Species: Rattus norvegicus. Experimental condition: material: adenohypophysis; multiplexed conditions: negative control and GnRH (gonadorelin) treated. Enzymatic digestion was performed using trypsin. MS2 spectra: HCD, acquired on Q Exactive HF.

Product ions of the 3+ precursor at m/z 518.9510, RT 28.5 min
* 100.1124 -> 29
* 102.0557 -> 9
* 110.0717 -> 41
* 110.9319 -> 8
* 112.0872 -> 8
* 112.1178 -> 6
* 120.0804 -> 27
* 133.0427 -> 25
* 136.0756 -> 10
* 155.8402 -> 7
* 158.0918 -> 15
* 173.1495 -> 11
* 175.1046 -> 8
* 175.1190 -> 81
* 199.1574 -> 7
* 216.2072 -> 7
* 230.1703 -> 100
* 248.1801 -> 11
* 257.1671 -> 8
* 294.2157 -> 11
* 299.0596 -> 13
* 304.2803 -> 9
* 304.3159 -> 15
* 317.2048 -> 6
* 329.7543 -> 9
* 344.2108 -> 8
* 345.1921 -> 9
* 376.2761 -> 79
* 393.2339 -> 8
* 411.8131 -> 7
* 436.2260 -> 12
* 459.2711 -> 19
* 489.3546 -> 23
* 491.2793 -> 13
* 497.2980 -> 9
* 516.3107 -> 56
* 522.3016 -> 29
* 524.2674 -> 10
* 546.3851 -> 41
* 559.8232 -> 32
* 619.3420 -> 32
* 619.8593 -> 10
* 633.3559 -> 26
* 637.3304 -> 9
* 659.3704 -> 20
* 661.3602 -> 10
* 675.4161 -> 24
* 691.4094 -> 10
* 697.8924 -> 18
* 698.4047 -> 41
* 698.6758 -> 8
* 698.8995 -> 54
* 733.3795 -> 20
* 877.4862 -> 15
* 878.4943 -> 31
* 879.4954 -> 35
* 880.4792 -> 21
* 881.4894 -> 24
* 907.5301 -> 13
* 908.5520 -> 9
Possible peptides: {"(+229.16)-FNQNM(+15.99)EGLK(+229.16)": "near certain, 99%"}
Molecular formula: C62[13C]8H113N15[15N]2O20S; Theoretical neutral mass: 1553.8278 Da; Mass error: +2.2 ppm; Intensity explained: 30%; Bonds covered: 7 of 8; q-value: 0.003; From protein: Apolipoprotein A-IV (Apoa4, P02651); Protein positions: 190-198; Observed mass: 1553.831 Da
Peak labels: immonium E (102.06), immonium F (120.08), whole tag (230.17), y1 (376.28), y2 (489.35), b2 (491.28), y7-NH3^2+ (524.27), y3 (546.39), b3 (619.34), y4 (675.42), b4 (733.38)